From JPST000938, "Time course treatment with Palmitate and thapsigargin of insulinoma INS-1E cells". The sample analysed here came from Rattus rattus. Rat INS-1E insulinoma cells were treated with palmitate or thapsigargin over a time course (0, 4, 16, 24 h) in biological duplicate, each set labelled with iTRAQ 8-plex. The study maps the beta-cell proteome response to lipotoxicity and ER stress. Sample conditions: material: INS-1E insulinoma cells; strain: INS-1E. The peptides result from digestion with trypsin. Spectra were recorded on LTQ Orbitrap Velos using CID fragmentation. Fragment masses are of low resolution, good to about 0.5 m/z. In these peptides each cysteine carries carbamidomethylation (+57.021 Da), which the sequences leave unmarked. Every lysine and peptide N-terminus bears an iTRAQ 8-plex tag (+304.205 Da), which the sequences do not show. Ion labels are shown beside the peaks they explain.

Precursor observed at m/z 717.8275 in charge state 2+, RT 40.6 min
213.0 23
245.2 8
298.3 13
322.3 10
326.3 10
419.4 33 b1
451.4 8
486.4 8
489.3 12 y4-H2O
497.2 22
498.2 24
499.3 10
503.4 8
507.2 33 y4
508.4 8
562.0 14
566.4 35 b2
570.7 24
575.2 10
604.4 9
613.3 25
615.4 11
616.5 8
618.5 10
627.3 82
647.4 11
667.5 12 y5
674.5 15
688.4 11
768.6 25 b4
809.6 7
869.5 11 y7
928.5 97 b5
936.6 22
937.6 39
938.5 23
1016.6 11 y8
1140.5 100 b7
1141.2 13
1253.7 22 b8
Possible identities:
1. NFSDCPDIY - 99%
Modifications: only the fixed ones
Error: -2.5 ppm
Order taken from the database: S3-D4, P6-D7